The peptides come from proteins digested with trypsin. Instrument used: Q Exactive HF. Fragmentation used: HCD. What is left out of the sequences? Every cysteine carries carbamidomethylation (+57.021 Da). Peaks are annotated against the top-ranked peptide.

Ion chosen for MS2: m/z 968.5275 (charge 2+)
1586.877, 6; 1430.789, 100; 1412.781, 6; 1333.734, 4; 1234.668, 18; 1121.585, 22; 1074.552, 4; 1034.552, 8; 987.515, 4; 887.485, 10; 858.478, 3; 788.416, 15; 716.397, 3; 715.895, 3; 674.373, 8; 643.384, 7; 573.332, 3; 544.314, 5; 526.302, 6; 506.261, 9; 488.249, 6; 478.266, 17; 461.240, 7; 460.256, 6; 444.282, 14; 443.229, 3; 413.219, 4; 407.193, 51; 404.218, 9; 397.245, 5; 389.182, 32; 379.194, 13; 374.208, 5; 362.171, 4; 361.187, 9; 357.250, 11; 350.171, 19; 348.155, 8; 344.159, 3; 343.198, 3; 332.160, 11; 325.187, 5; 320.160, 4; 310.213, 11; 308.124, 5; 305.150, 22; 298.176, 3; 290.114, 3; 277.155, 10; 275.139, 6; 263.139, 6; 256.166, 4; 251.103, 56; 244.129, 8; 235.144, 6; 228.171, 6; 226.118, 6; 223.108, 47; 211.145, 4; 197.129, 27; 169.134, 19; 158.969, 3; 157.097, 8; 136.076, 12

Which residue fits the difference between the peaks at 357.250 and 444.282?
Observed difference: 87.032. Matching residue: serine (S). Residue mass: 87.032.

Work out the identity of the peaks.
- y13, 1430.79
- b2, 251.10
- b4, 407.19
- a2, 223.11
- b4-H2O, 389.18
- int(VP), 197.13
- y10, 1121.59
- int(VP-CO), 169.13
- b3, 350.17
- y11, 1234.67
- a5, 478.27
- y7, 788.42
- y4, 444.28
- immonium Y, 136.08
- y3, 357.25
- b3-H2O, 332.16
- int(PVI), 310.21
- y8, 887.49
- b5, 506.26
- int(FVN), 361.19
- y9, 1034.55
- y6, 674.37
- int(VG), 157.10
- int(PVISFV), 643.38
- y13-H2O, 1412.78
- int(YV-CO), 235.14
- b5-H2O, 488.25
- y15, 1586.88
- int(YV), 263.14
- int(PVIS), 397.25
- int(PVISF), 544.31
- y12, 1333.73
- int(YVG), 320.16
- int(VGV), 256.17
- int(PL), 211.15
- y13²⁺ M+1, 716.40
- y13²⁺, 715.90
- int(SPL), 298.18

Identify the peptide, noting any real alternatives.
SYVGVPVISFVNTESPLK (99%)